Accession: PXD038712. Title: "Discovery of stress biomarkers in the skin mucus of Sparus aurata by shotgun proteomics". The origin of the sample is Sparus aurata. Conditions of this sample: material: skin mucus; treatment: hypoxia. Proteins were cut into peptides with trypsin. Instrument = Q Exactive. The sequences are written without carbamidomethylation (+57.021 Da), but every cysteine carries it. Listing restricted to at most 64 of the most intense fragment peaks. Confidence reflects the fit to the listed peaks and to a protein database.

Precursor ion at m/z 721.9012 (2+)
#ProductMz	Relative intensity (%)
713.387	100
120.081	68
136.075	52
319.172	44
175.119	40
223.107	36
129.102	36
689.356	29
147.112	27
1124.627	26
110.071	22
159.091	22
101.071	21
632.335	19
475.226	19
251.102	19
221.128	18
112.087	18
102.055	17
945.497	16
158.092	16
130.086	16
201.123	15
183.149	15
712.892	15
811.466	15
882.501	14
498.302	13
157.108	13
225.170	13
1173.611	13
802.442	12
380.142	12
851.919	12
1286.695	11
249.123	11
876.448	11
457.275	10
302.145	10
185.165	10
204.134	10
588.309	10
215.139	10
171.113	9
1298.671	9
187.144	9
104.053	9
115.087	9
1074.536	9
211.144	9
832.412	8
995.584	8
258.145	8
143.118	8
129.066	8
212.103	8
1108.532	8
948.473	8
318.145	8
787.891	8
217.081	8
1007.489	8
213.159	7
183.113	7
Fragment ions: y1 175.119 | y3 319.172 | y6 632.335 | y8 832.412 | y9 945.497 | y10 1074.536 | y11 1173.611 | y12 1286.695 | b4 498.302 | b7 811.466 | b8 882.501 | b9 995.584 | b10 1124.627 | y1-H2O 157.108 | y1-NH3 158.092 | y3-NH3 302.145 | prec-H2O++ 712.892 | prec-NH3++ 713.387 | Imm-E 102.055 | Imm-R-NH3 112.087
Interpretation: RLVELAEALESGR
Chance of being right: 99%
Runners-up: nothing close
Modifications: none
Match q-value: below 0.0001
Protein's organism: Sparus aurata
Order not shown by the fragments: A6-E7, S11-G12